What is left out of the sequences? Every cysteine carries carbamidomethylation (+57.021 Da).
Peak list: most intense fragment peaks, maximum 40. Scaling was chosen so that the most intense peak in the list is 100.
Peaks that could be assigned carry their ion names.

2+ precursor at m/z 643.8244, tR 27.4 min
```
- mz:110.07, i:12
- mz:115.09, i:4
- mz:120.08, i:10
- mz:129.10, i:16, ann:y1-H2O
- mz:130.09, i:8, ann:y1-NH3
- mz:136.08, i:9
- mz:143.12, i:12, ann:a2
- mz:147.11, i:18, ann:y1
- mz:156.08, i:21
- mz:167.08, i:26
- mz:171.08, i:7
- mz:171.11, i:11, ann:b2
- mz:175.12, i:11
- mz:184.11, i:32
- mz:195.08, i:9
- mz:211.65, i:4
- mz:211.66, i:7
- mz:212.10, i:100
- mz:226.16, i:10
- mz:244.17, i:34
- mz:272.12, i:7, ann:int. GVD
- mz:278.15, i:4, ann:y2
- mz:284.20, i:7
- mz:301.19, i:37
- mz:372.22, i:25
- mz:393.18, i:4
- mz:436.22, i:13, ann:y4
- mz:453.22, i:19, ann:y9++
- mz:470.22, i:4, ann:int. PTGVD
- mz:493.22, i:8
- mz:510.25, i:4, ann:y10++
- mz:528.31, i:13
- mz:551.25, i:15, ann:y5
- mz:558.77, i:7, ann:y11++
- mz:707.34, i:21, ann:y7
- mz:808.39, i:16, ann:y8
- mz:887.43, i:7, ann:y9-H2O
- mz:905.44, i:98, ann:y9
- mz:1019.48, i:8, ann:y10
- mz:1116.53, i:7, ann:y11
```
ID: VAPNPTGVDSAMK
Chance of being right: 99%
Close rivals: -
Mods: none; Organism: Homo sapiens; Measured neutral mass: 1285.634 Da; Residues the ladder does not order: V1-A2, G7-V8, S10-A11

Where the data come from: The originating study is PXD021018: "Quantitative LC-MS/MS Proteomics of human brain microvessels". Source organism: Homo sapiens. Conditions of this sample: material: brain microvessels; extract: tryptic peptides (FASP). Cleaved with trypsin. Fragment spectra were generated by HCD and measured on Q Exactive HF.